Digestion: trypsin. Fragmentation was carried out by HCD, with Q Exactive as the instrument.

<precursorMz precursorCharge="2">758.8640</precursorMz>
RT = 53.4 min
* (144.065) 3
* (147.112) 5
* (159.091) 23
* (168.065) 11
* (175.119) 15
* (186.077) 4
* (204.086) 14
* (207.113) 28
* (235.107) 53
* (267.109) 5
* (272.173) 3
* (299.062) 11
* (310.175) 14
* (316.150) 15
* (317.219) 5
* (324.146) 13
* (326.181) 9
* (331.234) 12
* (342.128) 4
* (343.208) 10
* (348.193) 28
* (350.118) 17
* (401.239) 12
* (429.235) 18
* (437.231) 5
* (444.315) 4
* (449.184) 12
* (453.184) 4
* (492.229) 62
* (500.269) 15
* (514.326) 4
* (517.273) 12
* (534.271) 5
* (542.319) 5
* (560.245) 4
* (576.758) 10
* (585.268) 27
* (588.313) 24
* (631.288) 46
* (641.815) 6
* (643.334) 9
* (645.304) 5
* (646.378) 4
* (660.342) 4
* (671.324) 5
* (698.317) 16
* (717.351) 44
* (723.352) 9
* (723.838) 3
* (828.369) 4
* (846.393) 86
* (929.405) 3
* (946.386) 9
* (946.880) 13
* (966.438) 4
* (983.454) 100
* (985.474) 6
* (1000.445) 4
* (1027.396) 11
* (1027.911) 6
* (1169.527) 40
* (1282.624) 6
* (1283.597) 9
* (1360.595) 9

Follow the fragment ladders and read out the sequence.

Charge 2+ and m/z 758.8640 put the neutral mass of the precursor at 1515.713 Da.

y series, reading in from the C-terminus, initial value water plus a proton (19.018):
y1 175.119: +156.101 = R
y3 343.208: +168.089 = possibly A + P
y5 517.273: +174.065 = possibly A + C, or S + S
y6 588.313: +71.040 = A
y7 717.351: +129.038 = E
y8 846.393: +129.042 = E
y9 983.454: +137.061 = H
y10 1169.527: +186.073 = W
y11 1282.624: +113.097 = L/I
Gap between the last y ion and the whole peptide (MH+): 234.10 = possibly A + Y, or F + S, or H + P

b ions in order from the N-terminus, measured from a proton (1.007):
b2 235.107: +234.100 = possibly A + Y, or F + S, or H + P
b3 348.193: +113.086 = L/I
b4 534.271: +186.078 = W
b5 671.324: +137.053 = H
b7 929.405: +258.081 = a gap consistent with E + E
b8 1000.445: +71.040 = A

Putting the steps together: [gap 234.100]LWHEEA[gap 174.065][gap 168.089]R. This is not a full sequence. Leu and Ile weigh the same, so both are written L.

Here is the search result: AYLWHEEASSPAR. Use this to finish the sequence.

AY accounts for the 234.100 gap (calc. 234.100).
SS accounts for the 174.065 gap (calc. 174.064).
PA accounts for the 168.089 gap (calc. 168.090).
Whole peptide: calculated 1515.711 Da, measured 1515.713.

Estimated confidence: 0.99
Assigned peaks: 175.12 y1+ +R; 343.21 y3+ +PA; 517.27 y5+ +SS; 588.31 y6+ +A; 717.35 y7+ +E; 846.39 y8+ +E; 983.45 y9+ +H; 492.23 y9++; 1169.53 y10+ +W; 585.27 y10++; 1282.62 y11+ +L; 641.82 y11++; 723.35 y12++ +Y; 235.11 b2+ +AY; 348.19 b3+ +L; 534.27 b4+ +W; 671.32 b5+ +H; 929.41 b7+ +EE; 1000.45 b8+ +A; 326.18 y3-NH3+; 828.37 y8-H2O+; 966.44 y9-NH3+; 576.76 y10-NH3++; 207.11 a2+; 643.33 a5+; 267.11 internal HE; 324.15 internal WH; 437.23 internal LWH; 453.18 internal WHE; 159.09 immonium W